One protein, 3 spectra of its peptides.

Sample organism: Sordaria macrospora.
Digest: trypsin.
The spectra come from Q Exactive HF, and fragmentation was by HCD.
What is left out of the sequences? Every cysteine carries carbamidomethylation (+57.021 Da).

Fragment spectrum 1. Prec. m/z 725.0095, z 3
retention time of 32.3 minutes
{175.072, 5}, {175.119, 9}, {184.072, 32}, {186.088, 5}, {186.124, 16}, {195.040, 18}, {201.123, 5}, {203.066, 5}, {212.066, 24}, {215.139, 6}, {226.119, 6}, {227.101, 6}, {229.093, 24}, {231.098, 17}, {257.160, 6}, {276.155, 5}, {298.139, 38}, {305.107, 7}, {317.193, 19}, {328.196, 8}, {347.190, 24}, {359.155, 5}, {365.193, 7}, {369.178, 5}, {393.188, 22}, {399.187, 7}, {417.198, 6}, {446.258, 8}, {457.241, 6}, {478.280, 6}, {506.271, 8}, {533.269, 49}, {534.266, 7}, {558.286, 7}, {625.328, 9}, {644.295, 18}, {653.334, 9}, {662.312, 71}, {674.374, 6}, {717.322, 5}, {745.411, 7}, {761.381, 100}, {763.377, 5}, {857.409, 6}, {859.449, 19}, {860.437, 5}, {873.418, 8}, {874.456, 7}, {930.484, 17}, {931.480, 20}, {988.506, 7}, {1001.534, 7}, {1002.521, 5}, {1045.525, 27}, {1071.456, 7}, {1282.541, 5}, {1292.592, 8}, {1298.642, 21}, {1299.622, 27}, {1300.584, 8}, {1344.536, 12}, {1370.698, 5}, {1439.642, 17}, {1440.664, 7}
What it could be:
- NNPTGHIFSCGGGIVESEAAR, almost certain
Labelled peaks:
{175.072, 5} "unassigned", {175.119, 9} "y1+", {184.072, 32} "unassigned", {186.088, 5} "unassigned", {186.124, 16} "unassigned", {195.040, 18} "unassigned", {201.123, 5} "unassigned", {203.066, 5} "unassigned", {212.066, 24} "b2-NH3+", {215.139, 6} "unassigned", {226.119, 6} "unassigned", {227.101, 6} "unassigned", {229.093, 24} "b2+", {231.098, 17} "unassigned", {257.160, 6} "unassigned", {276.155, 5} "unassigned", {298.139, 38} "unassigned", {305.107, 7} "unassigned", {317.193, 19} "y3+", {328.196, 8} "unassigned", {347.190, 24} "unassigned", {359.155, 5} "int SEAA", {365.193, 7} "unassigned", {369.178, 5} "unassigned", {393.188, 22} "int PTGH", {399.187, 7} "unassigned", {417.198, 6} "unassigned", {446.258, 8} "unassigned", {457.241, 6} "y9-H2O++", {478.280, 6} "unassigned", {506.271, 8} "int PTGHI", {533.269, 49} "y5+", {534.266, 7} "unassigned", {558.286, 7} "unassigned", {625.328, 9} "unassigned", {644.295, 18} "y6-H2O+", {653.334, 9} "unassigned", {662.312, 71} "y6+", {674.374, 6} "unassigned", {717.322, 5} "b7-NH3+", {745.411, 7} "unassigned", {761.381, 100} "y7+", {763.377, 5} "unassigned", {857.409, 6} "unassigned", {859.449, 19} "unassigned", {860.437, 5} "unassigned", {873.418, 8} "unassigned", {874.456, 7} "y8+", {930.484, 17} "unassigned", {931.480, 20} "y9+", {988.506, 7} "y10+", {1001.534, 7} "unassigned", {1002.521, 5} "unassigned", {1045.525, 27} "y11+", {1071.456, 7} "unassigned", {1282.541, 5} "b13-NH3+", {1292.592, 8} "y13+", {1298.642, 21} "unassigned", {1299.622, 27} "unassigned", {1300.584, 8} "unassigned", {1344.536, 12} "unassigned", {1370.698, 5} "unassigned", {1439.642, 17} "y14+", {1440.664, 7} "unassigned"

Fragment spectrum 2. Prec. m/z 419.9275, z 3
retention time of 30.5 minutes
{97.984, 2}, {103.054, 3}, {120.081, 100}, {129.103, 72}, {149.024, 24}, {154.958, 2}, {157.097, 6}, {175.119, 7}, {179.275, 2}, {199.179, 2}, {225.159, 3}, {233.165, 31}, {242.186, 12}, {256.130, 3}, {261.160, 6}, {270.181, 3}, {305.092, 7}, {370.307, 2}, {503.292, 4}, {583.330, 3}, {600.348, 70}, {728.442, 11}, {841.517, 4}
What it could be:
- FLGVLKPSAVAR, almost certain
Labelled peaks:
{97.984, 2} "unassigned", {103.054, 3} "unassigned", {120.081, 100} "imm. F", {129.103, 72} "int GV-CO", {149.024, 24} "unassigned", {154.958, 2} "unassigned", {157.097, 6} "int GV", {175.119, 7} "y1+", {179.275, 2} "unassigned", {199.179, 2} "unassigned", {225.159, 3} "unassigned", {233.165, 31} "a2+", {242.186, 12} "int LK", {256.130, 3} "int PSA", {261.160, 6} "b2+", {270.181, 3} "int LGV", {305.092, 7} "unassigned", {370.307, 2} "unassigned", {503.292, 4} "y5+", {583.330, 3} "unassigned", {600.348, 70} "y6+", {728.442, 11} "y7+", {841.517, 4} "y8+"

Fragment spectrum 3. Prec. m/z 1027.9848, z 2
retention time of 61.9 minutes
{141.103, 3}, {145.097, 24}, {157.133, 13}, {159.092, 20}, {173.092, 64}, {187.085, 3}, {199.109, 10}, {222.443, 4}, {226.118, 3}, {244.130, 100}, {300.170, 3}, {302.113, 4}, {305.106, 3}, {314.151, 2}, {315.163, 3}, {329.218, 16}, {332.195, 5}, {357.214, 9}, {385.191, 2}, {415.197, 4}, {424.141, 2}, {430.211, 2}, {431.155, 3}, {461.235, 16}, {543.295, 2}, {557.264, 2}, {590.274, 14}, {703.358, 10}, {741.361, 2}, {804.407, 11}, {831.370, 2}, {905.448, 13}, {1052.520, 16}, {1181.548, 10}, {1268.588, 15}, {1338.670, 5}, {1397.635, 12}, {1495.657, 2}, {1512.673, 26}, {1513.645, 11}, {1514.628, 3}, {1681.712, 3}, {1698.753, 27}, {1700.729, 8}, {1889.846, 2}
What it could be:
- TAAIWDESEFTTLEENAK, almost certain
Labelled peaks:
{141.103, 3} "unassigned", {145.097, 24} "a2+", {157.133, 13} "unassigned", {159.092, 20} "imm. W", {173.092, 64} "b2+", {187.085, 3} "unassigned", {199.109, 10} "unassigned", {222.443, 4} "unassigned", {226.118, 3} "b3-H2O+", {244.130, 100} "b3+", {300.170, 3} "int IW", {302.113, 4} "int WD", {305.106, 3} "unassigned", {314.151, 2} "unassigned", {315.163, 3} "y3-NH3+", {329.218, 16} "a4+", {332.195, 5} "y3+", {357.214, 9} "b4+", {385.191, 2} "unassigned", {415.197, 4} "int IWD", {424.141, 2} "unassigned", {430.211, 2} "unassigned", {431.155, 3} "int WDE", {461.235, 16} "y4+", {543.295, 2} "b5+", {557.264, 2} "unassigned", {590.274, 14} "y5+", {703.358, 10} "y6+", {741.361, 2} "unassigned", {804.407, 11} "y7+", {831.370, 2} "unassigned", {905.448, 13} "y8+", {1052.520, 16} "y9+", {1181.548, 10} "y10+", {1268.588, 15} "y11+", {1338.670, 5} "unassigned", {1397.635, 12} "y12+", {1495.657, 2} "y13-NH3+", {1512.673, 26} "y13+", {1513.645, 11} "unassigned", {1514.628, 3} "unassigned", {1681.712, 3} "y14-NH3+", {1698.753, 27} "y14+", {1700.729, 8} "unassigned", {1889.846, 2} "unassigned"

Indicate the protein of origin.
Pentafunctional AROM polypeptide (SMACR_02366, A0A8S8ZL03).